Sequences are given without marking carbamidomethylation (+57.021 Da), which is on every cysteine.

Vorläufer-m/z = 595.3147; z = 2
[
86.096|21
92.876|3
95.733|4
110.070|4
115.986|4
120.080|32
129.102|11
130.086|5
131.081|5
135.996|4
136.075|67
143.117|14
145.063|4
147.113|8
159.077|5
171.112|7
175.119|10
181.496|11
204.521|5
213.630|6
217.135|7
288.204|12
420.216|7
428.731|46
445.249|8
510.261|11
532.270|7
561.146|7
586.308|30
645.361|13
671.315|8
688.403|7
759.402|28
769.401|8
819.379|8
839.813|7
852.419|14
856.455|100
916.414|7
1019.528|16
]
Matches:
#1 GIYPNLDELR (confidence 0.99)
Mods: none
Order taken from the database: G1-I2, D7-E8
Peak identities:
| m/z | ion |
|---|---|
| 856.455 | y7 |
| 136.075 | immonium Y |
| 428.731 | y7++ |
| 586.308 | parent-H2O++ |
| 759.402 | y6 |
| 86.096 | immonium L/I |
| 1019.528 | y8 |
| 143.117 | a2 |
| 645.361 | y5 |
| 288.204 | y2 |
| 510.261 | y8++ |
| 175.119 | y1 |
| 420.216 | y7-NH3++ |
| 171.112 | b2 |
| 532.270 | y4 |

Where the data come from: The sample derives from Toxoplasma gondii ME49. Sample details: strain: ME49; extract: in-gel tryptic digest. Digestion enzyme: trypsin. The experiment used Orbitrap Eclipse as its mass spectrometer.